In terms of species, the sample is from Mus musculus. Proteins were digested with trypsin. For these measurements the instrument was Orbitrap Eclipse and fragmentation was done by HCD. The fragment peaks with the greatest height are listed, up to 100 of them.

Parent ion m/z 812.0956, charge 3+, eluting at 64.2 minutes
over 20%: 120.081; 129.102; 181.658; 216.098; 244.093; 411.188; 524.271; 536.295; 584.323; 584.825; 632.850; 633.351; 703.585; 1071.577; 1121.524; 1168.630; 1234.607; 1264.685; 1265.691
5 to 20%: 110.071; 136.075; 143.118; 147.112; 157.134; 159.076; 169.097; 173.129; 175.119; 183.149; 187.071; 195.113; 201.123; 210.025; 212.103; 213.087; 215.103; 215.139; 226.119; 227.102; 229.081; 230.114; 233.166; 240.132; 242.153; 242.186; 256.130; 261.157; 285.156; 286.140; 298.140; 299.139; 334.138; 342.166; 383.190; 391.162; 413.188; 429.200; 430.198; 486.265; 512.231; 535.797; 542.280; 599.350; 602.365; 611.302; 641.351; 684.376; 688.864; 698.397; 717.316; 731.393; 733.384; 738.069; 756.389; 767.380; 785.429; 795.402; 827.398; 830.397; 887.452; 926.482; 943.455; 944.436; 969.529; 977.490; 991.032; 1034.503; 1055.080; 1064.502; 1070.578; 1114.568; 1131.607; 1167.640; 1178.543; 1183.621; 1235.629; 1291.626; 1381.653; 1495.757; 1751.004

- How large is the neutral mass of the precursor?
  The value is 2433.265 Da, the product of (m/z − 1.00728) and 3.

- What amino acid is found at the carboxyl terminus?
  Residue: arginine (R).

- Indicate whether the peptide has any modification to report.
  Yes, acetylation on the N-terminus.

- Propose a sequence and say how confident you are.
  (ac)-ADLSLVDALTEPPPEIEGEIKR
Match probability: 0.99
Other candidates: none close

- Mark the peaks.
  175.119 y1, 229.081 b2, 286.140 internal-VDA, 342.166 b3, 411.188 b4-H2O, 429.200 b4, 524.271 b5-H2O, 535.797 y9 2+, 542.280 b5, 584.323 y10 2+, 602.365 y5, 632.850 y11 2+, 641.351 b6, 688.864 y12-NH3 2+, 731.393 y6, 756.389 b7, 1070.578 y9, 1167.640 y10, 1264.685 y11